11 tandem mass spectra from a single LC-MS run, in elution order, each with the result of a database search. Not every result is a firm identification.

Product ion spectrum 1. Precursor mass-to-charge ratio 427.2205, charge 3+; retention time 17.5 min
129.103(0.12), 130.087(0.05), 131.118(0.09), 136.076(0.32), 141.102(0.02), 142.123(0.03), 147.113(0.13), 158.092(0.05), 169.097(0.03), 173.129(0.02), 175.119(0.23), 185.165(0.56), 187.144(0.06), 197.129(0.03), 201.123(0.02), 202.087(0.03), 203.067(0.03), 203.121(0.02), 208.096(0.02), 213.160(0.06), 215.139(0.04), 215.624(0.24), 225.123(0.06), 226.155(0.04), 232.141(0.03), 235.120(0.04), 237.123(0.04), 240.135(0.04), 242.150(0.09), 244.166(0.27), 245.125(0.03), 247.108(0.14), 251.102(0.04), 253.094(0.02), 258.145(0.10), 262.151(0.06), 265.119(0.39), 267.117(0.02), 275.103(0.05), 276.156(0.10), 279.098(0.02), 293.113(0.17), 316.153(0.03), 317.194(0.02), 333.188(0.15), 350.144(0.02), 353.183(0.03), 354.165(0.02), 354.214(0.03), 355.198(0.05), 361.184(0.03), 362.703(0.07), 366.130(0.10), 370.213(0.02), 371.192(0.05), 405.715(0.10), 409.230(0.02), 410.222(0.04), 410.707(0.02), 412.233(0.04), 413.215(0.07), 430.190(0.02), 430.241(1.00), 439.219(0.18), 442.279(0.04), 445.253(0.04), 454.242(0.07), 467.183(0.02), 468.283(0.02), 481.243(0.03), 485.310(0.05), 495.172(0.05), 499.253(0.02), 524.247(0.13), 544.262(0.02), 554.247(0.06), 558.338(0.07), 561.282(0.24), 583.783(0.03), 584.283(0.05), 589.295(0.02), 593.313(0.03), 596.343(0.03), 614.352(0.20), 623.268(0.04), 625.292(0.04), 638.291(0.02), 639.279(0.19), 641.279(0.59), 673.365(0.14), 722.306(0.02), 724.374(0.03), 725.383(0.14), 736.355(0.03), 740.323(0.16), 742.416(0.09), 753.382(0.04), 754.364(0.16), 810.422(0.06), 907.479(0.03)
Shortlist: {"IGDSPHDIQAAR": "90%"}
Modified residues: none
Matched intensity: 11%
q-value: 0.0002
Fragment annotation:
mz,ion
158.092,y1-17
175.119,y1
258.145,a3
317.194,y3
405.715,y7^2
445.253,y4
454.242,y8^2
544.262,b11-18^2
558.338,y5
583.783,y11^2
673.365,y6
722.306,b7
810.422,y7
907.479,y8

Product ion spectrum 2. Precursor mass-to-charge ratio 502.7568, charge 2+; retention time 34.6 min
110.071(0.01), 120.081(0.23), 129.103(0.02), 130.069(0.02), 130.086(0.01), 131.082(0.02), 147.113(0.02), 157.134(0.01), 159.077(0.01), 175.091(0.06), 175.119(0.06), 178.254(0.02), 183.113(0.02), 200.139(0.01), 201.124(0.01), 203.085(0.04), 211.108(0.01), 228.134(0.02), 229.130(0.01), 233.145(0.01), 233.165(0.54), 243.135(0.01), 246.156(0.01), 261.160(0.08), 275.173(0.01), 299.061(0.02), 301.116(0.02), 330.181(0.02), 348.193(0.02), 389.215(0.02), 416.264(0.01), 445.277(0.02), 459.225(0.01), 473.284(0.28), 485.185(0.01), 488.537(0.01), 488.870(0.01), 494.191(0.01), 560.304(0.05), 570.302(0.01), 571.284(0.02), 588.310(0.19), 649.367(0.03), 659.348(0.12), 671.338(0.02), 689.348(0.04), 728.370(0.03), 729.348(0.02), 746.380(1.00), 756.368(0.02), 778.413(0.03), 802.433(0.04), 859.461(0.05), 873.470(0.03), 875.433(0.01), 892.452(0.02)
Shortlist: {"MALEDGQLK": "90%"}
Modified residues: none
Matched intensity: 10%
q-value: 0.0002
Fragment annotation:
mz,ion
129.103,y1-18
130.086,y1-17
147.113,y1
175.091,a2
203.085,b2
445.277,y4
560.304,y5
671.338,y6-18
689.348,y6
802.433,y7
873.470,y8

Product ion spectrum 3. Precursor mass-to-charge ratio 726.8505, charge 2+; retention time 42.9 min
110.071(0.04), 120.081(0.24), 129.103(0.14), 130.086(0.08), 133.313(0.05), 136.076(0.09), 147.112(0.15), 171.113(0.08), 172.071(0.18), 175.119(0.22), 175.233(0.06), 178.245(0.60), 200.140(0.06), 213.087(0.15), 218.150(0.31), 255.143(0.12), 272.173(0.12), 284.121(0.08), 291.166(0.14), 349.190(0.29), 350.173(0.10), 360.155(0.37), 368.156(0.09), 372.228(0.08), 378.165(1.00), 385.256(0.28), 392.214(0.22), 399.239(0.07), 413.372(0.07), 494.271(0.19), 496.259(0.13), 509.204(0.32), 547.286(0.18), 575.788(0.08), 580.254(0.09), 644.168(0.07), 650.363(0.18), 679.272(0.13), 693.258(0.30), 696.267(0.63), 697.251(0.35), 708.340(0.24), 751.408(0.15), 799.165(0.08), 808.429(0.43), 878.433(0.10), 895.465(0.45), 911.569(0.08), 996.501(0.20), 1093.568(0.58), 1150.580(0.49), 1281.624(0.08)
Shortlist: {"GNMGPTSGTGVAFTR": "99%"}
Modified residues: none
Matched intensity: 34%
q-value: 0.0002
Fragment annotation:
mz,ion
120.081,immonium F
172.071,b2
175.119,y1
494.271,y4
547.286,y11^2
575.788,y12^2
650.363,y6
751.408,y7
808.429,y8
878.433,y9-17
895.465,y9
996.501,y10
1093.568,y11
1150.580,y12
1281.624,y13

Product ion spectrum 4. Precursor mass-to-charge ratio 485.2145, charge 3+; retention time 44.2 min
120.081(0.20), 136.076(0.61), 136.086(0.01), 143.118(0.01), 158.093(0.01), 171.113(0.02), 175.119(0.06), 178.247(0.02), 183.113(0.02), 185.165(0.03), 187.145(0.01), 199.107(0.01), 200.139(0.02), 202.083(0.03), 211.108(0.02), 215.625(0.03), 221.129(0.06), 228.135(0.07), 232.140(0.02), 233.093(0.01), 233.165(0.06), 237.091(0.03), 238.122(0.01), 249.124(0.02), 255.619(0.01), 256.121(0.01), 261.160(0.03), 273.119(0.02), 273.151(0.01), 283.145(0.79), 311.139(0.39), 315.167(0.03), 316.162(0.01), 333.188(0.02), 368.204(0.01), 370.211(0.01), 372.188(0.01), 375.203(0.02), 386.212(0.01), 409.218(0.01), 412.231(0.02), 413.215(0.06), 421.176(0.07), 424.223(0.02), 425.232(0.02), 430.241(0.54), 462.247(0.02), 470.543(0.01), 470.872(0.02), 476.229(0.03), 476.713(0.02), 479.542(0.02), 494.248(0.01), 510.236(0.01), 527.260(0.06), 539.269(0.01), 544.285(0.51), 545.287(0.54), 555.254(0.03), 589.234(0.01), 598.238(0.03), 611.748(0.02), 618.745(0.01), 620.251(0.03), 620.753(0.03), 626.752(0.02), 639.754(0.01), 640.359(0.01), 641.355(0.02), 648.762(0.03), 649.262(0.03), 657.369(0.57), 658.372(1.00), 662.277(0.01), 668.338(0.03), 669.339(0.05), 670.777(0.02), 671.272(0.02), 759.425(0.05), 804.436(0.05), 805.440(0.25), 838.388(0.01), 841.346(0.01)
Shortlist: no reliable match

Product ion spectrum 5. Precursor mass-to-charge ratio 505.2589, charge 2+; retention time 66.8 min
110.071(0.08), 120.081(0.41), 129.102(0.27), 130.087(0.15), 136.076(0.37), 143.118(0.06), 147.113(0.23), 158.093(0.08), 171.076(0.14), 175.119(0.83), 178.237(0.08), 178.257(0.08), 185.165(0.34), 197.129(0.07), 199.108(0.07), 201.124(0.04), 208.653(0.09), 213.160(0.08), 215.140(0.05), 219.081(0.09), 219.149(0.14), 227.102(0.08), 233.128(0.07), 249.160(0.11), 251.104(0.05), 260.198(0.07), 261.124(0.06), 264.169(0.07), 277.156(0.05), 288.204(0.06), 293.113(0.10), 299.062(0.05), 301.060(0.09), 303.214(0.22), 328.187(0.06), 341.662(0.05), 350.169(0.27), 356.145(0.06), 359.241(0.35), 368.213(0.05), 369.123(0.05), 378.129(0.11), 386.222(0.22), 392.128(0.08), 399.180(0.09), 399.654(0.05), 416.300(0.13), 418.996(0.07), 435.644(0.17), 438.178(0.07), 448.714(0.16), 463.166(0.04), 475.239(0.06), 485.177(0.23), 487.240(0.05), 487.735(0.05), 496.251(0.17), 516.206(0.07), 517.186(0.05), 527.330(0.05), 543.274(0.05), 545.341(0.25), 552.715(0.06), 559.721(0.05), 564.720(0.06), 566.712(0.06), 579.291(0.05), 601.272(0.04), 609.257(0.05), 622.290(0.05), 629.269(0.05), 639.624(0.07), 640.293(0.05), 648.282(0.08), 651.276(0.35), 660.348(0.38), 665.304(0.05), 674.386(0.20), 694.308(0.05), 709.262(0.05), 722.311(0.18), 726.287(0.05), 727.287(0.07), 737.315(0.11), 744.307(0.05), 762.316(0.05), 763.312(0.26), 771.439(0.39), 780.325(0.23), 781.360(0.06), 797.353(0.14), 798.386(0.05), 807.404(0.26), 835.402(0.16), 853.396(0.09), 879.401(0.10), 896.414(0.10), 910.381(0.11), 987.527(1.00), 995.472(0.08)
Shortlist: {"LVDWDAIR with a sodium ion in place of a proton (+21.982 Da) (unlocalised)": "90%"}
Protein's organism: Moorella thermoacetica
Fragment annotation:
mz,ion
158.093,y1-17
175.119,y1
185.165,a2
213.160,b2
288.204,y2
350.169,b3
359.241,y3
399.180,y6^2
448.714,y7^2
496.251,precursor-18^2
651.276,b5
660.348,y5
722.311,b6
780.325,y6-17
797.353,y6
807.404,a7
835.402,b7
879.401,y7-17

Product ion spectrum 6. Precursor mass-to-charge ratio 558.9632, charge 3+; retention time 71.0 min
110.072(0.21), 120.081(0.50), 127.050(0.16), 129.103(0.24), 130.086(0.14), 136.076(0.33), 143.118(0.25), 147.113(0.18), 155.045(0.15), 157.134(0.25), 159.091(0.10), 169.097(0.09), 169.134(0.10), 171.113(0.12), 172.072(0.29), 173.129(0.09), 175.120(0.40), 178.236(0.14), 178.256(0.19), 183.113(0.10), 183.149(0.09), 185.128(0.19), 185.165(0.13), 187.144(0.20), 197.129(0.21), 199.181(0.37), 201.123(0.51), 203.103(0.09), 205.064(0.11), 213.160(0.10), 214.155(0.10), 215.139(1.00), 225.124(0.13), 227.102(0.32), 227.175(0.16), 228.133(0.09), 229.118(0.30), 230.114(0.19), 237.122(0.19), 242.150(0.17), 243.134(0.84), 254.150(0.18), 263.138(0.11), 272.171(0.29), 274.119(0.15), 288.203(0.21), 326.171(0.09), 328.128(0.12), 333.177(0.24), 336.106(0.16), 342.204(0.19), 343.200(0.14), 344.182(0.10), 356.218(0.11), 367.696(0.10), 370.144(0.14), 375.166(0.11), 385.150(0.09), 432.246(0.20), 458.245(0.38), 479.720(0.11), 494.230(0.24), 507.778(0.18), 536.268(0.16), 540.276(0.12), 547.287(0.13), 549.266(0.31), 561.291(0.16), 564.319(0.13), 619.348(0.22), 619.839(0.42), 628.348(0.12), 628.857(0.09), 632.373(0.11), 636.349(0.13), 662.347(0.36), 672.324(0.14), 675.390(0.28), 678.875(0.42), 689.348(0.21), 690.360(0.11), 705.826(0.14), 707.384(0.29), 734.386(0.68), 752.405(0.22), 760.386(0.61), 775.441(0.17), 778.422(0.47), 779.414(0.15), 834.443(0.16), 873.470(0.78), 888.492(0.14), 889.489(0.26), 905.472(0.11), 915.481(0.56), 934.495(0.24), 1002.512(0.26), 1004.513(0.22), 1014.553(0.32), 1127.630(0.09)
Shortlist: {"GNFTQIVHAANYALR": "99%"}
Modified residues: none
Matched intensity: 27%
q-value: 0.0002
Fragment annotation:
mz,ion
110.072,immonium H
120.081,immonium F
136.076,immonium Y
155.045,b2-17
172.072,b2
175.120,y1
288.203,y2
343.200,internal TQI
458.245,y8^2
507.778,y9^2
564.319,y10^2
619.839,y11-17^2
628.348,y11^2
636.349,y5
678.875,y12^2
690.360,y6-17
707.384,y6
752.405,y13^2
778.422,y7
915.481,y8
1014.553,y9
1127.630,y10

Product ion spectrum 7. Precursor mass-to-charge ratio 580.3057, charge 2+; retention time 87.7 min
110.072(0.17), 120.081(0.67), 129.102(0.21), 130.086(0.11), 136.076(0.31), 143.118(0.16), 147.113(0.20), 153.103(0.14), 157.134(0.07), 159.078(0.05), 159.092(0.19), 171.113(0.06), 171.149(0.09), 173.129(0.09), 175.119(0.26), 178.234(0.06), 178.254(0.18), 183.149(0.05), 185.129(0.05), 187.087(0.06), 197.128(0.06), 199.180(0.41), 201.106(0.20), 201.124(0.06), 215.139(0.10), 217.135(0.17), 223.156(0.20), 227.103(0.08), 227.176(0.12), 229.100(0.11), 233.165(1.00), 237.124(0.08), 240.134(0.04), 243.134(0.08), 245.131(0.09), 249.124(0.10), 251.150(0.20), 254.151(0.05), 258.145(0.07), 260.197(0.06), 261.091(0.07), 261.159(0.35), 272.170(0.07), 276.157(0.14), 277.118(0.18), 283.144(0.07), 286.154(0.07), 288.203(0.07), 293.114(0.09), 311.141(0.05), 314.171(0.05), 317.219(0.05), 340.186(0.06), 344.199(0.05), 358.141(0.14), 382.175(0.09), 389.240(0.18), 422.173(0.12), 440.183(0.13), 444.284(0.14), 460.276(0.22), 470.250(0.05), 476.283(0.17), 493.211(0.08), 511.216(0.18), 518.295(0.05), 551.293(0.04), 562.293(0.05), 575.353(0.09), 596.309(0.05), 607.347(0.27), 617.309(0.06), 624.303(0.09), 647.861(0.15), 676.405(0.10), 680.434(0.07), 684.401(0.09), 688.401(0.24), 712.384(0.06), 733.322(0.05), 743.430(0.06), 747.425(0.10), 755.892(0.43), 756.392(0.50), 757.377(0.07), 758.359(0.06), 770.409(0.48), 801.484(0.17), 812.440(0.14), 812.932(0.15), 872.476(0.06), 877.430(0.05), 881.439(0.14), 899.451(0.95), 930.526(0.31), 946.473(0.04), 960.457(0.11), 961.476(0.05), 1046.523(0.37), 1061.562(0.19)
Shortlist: {"LFEYFALEK": "99%"}
Modified residues: none
Matched intensity: 41%
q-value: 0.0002
Protein's organism: Moorella thermoacetica
Fragment annotation:
mz,ion
120.081,immonium F
129.102,y1-18
130.086,y1-17
136.076,immonium Y
147.113,y1
233.165,a2
258.145,y2-18
261.159,b2
276.157,y2
314.171,internal ALE
382.175,internal YFA
389.240,y3
422.173,internal FEY-18
440.183,internal FEY
460.276,y4
511.216,internal EYFA
607.347,y5
770.409,y6
881.439,y7-18
899.451,y7
1046.523,y8

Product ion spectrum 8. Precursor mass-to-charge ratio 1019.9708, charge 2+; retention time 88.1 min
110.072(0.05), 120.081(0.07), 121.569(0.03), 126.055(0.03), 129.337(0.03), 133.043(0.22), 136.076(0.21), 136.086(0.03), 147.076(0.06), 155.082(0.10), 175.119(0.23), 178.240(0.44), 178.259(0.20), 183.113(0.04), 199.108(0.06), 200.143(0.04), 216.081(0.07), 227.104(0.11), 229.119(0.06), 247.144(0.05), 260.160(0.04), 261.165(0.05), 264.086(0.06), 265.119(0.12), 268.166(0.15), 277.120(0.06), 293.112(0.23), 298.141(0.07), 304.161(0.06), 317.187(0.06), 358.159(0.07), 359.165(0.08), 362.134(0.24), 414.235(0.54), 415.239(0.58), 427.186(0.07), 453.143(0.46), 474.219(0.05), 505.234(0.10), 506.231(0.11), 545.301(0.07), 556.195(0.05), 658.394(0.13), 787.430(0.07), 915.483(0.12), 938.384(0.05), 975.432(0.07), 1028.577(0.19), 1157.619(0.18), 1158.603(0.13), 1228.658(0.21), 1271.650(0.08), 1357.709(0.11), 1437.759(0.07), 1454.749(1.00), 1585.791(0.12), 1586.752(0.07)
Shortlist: {"YEC(+57.02)MPEAELQELQLER with an M+1 precursor": "99%"}
Modified residues: carbamidomethylation on C3
Matched intensity: 50%
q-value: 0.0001
Protein's organism: Moorella thermoacetica
Fragment annotation:
mz,ion
133.043,immonium C(cam)
136.076,immonium Y
175.119,y1
199.108,internal PE-28
227.104,internal PE
265.119,a2
293.112,b2
298.141,internal PEA
304.161,y2
427.186,internal PEAE
453.143,b3
545.301,y4
658.394,y5
787.430,y6
915.483,y7
1028.577,y8
1157.619,y9
1228.658,y10
1357.709,y11
1454.749,y12
1585.791,y13

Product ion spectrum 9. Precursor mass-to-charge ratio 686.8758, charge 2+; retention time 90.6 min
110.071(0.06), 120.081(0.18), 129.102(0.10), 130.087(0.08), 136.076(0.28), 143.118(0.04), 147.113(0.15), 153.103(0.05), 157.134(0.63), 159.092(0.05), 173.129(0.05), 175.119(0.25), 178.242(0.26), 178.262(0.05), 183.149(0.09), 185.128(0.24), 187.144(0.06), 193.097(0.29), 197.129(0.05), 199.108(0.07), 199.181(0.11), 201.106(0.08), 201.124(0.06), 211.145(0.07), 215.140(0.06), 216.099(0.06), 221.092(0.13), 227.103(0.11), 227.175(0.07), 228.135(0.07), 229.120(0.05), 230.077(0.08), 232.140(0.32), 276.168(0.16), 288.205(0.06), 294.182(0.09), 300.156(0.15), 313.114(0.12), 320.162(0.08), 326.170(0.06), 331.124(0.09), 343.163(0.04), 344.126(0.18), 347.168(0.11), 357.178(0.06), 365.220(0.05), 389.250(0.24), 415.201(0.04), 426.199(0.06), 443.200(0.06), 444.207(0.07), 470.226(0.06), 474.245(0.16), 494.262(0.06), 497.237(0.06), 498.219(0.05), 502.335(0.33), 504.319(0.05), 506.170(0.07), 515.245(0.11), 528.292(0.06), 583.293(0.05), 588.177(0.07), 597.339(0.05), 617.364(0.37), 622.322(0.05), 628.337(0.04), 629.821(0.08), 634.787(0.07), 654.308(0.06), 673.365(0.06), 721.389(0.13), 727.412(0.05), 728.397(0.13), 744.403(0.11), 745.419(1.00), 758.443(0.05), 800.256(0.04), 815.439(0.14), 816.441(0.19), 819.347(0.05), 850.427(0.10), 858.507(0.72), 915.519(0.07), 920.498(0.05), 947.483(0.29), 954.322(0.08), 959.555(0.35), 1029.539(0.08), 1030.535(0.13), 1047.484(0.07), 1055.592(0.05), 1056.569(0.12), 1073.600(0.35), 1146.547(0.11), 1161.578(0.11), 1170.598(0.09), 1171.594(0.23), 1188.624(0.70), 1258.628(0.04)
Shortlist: {"ALDNTLQDILTR": "99%"}
Modified residues: none
Matched intensity: 54%
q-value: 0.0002
Fragment annotation:
mz,ion
157.134,a2
175.119,y1
185.128,b2
187.144,internal TL-28
197.129,internal TL-18
199.181,internal IL-28
201.124,internal LD-28
215.140,internal TL
216.099,internal NT
227.175,internal IL
229.120,internal LD
230.077,internal DN
276.168,y2
300.156,b3
313.114,internal DNT-18
331.124,internal DNT
343.163,internal LDN
357.178,internal LQD
389.250,y3
444.207,internal LDNT
497.237,b5-18
498.219,b5-17
502.335,y4
515.245,b5
528.292,y9-18^2
617.364,y5
628.337,b6
727.412,y6-18
728.397,y6-17
745.419,y6
858.507,y7
959.555,y8
1055.592,y9-18
1056.569,y9-17
1073.600,y9
1171.594,y10-17
1188.624,y10

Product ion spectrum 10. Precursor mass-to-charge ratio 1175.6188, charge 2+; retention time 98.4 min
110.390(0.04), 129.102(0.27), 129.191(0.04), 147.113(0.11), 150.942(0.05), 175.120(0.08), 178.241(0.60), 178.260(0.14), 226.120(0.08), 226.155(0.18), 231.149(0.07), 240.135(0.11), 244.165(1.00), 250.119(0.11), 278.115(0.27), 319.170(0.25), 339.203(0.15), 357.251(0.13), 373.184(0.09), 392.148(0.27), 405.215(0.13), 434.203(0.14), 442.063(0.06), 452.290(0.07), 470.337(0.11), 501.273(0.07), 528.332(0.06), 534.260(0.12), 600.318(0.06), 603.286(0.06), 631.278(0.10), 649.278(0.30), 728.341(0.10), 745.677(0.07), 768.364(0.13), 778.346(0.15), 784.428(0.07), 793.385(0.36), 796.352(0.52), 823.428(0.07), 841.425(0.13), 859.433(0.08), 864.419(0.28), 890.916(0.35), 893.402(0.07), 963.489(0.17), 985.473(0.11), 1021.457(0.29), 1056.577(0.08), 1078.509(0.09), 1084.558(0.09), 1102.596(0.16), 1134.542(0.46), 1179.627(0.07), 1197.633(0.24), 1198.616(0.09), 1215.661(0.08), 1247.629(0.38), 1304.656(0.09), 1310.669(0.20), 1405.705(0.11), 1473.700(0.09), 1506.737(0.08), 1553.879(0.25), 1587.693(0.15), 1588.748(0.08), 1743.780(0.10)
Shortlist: {"KEFEDFPGAILGTTNC(+57.02)VLIPK with an M+1 precursor": "99%"}
Modified residues: carbamidomethylation on C16
Matched intensity: 55%
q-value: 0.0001
Fragment annotation:
mz,ion
129.102,y1-18
147.113,y1
226.120,internal PGA
226.155,y2-18
240.135,b2-18
244.165,y2
339.203,internal PGAI
357.251,y3
392.148,internal FED
405.215,b3
452.290,internal PGAIL
470.337,y4
534.260,b4
631.278,b5-18
649.278,b5
778.346,b6-18
796.352,b6
890.916,b16^2
893.402,b7
1021.457,b9
1102.596,y10
1134.542,b10
1215.661,y11
1247.629,b11
1304.656,b12
1405.705,b13
1506.737,b14
1553.879,y15

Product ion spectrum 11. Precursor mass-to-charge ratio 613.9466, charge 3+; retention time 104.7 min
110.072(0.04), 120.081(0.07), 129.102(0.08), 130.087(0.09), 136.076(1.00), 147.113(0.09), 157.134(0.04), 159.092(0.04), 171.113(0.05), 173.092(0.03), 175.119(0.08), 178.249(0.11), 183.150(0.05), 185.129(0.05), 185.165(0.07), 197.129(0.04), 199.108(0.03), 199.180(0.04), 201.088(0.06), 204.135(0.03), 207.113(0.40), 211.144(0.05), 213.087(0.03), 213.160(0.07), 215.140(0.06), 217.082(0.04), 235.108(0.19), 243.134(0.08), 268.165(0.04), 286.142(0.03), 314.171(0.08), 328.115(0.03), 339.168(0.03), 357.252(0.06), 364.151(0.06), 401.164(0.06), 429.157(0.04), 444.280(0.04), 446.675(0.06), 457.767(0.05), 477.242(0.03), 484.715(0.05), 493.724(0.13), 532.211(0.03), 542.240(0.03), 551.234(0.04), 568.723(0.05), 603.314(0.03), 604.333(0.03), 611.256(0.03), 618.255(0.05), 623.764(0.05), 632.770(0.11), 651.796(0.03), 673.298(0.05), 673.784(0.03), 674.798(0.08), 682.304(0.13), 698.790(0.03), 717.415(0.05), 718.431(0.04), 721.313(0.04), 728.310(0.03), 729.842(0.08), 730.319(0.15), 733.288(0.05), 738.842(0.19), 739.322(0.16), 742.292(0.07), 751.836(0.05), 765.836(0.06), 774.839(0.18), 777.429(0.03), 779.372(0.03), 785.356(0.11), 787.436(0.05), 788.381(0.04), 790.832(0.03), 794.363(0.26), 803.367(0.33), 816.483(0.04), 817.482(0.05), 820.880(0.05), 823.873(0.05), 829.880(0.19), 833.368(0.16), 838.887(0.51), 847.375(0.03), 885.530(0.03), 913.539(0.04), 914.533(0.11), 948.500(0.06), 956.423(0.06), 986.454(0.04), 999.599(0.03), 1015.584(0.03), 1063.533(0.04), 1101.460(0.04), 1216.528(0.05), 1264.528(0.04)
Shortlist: {"YAELVYDGNWFSPLK with a calcium ion in place of two protons (+37.947 Da); the site is not settled": "90%"}
Fragment annotation:
mz,ion
120.081,immonium F
129.102,y1-18
130.087,y1-17
136.076,immonium Y
147.113,y1
159.092,immonium W
173.092,internal AE-28
183.150,internal PL-28
185.165,internal LV-28
201.088,internal AE
207.113,a2
211.144,internal PL
213.160,internal LV
215.140,internal EL-28
235.108,b2
243.134,internal EL
314.171,internal AEL
357.252,y3
364.151,b3
444.280,y4
477.242,b4
542.240,y9-18^2
551.234,y9^2
623.764,y10-18^2
632.770,y10^2
673.298,y11-18^2
673.784,y11-17^2
682.304,y11^2
729.842,y12-18^2
738.842,y12^2
777.429,y6
794.363,y13-18^2
803.367,y13^2
829.880,y14-18^2
838.887,y14^2
948.500,y8
1101.460,y9
1264.528,y10

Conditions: Species: Moorella thermoacetica ATCC 39073. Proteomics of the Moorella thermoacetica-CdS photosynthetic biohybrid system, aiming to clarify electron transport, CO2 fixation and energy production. Proteins extracted with 1% SDS and 8 M urea, sonicated, trypsin digested, C18 spin column cleanup; EASY-nano-LC 1200 coupled to Orbitrap Fusion Lumos, DDA, label-free. Experimental condition: strain: ATCC 39073. Proteins were cut into peptides with trypsin. Spectra from Orbitrap Fusion Lumos, fragmentation method HCD.